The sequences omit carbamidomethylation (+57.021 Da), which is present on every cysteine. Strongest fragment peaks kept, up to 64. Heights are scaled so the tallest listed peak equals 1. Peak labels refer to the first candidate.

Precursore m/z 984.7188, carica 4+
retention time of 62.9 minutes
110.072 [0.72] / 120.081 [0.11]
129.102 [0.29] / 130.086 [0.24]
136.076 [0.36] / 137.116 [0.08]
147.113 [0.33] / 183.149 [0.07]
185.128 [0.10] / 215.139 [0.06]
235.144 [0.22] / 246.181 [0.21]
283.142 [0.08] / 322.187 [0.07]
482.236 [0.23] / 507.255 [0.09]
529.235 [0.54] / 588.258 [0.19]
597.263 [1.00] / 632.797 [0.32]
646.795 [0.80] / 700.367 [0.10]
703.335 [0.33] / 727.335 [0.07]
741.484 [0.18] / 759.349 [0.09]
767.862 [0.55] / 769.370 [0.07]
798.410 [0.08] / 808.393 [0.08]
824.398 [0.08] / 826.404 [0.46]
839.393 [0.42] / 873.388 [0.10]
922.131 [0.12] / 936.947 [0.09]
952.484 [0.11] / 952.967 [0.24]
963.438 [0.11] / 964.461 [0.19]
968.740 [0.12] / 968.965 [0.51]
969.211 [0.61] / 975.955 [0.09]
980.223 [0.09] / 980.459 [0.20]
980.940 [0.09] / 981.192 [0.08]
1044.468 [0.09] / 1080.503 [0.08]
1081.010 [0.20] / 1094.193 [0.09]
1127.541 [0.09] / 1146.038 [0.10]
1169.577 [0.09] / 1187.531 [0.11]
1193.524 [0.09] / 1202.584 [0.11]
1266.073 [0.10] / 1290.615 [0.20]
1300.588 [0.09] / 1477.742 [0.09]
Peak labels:
y(1) 147.113
y(2) 246.181
y(7) 741.484
y(18)++ 1080.503
b(4) 529.235
b(6) 727.335
b(7) 826.404
b(8)++ 482.236
b(10) 1193.524
b(10)++ 597.263
b(11)++ 646.795
b(12)++ 703.335
b(13)++ 767.862
b(14)++ 824.398
y(1)-H2O 129.102
y(1)-NH3 130.086
b(7)-H2O 808.393
b(10)-H2O++ 588.258
b(13)-NH3++ 759.349
a(7) 798.410
parent-H2O++++ 980.223
parent-NH3++++ 980.459
internal AL 185.128
internal LT 215.139
Imm-H 110.072
y(18)++ isotope 1081.010
Ranking:
* EQRDPTVHDDVLELEM[+15.9949]DELNRHECM[+15.9949]APLTALVK: 90%
Formula: C164H267N47O59S3 | Error: -1.0 ppm | Bonds covered: 13 of 32 | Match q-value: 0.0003 | Organism: Homo sapiens | Neutral mass: 3934.846 Da | Residues the ladder does not order: E1-D4, P5-T6, M16-A26, P27-L31

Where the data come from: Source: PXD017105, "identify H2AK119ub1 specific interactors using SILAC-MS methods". The sample was taken from Homo sapiens. Conditions of this sample: strain: HEK293T; material: nuclear extract pull-down; extract: mononucleosome pull-down, in-gel digest; bait: H2AK119ub1 mononucleosome and unmodified H2A mononucleosome mixed. The peptides result from digestion with trypsin. The instrument was Q Exactive, and the fragmentation method was HCD.